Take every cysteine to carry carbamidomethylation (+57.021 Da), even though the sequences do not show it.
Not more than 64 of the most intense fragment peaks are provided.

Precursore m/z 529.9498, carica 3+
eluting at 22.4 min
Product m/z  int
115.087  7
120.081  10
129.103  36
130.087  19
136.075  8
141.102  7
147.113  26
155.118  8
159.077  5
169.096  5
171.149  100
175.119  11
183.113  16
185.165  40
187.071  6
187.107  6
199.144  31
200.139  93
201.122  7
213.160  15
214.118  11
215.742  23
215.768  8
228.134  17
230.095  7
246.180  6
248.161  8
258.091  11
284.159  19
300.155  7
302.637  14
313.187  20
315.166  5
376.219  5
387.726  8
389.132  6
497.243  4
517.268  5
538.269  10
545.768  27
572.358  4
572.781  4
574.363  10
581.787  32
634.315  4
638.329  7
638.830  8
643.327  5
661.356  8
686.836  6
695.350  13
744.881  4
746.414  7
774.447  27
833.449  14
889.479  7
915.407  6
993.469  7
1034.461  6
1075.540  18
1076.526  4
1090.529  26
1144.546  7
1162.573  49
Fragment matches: a2+ at 171.149; internal NI-CO at 200.139; y11+ at 1162.573; y1-H2O+ at 129.103; y11++ at 581.787; b2+ at 199.144; y7+ at 774.447; y1+ at 147.113; b3+ at 313.187; y1-NH3+ at 130.087; y10+ at 1075.540; internal NI at 228.134; internal IS-H2O at 183.113; y13++ at 695.350; internal VN at 214.118; y10++ at 538.269; y7++ at 387.726; y12++ M+1 at 638.830; y2+ at 248.161; y6+ at 661.356; y11-H2O+ at 1144.546; y12++ at 638.329; y8+ at 889.479; internal IS at 201.122; internal SGED at 389.132; y13-NH3++ at 686.836; internal GE at 187.071; y4+ at 376.219; internal GE-CO at 159.077; internal NIS at 315.166; y11-H2O++ at 572.781; y14++ at 744.881
Possible sequences:
- VVNISGEDIREGATK	confident, 99%
Modified residues: none | Chemical formula: C66H114N20O25 | Calculated mass: 1586.8264 Da | Cleavages seen: 11 of 14 | From protein: Fimbrin (EmuJ_000786800, A0A068Y664) | Protein's organism: Echinococcus multilocularis | Neutral mass: 1586.828 Da

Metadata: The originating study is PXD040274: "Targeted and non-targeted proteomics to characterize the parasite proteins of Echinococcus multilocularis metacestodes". Origin (species): Echinococcus multilocularis. Experimental condition: material: metacestode vesicle tissue; method: nanoLC C18, Q Exactive, data-dependent label-free. Digested with trypsin. Fragmentation was carried out by HCD.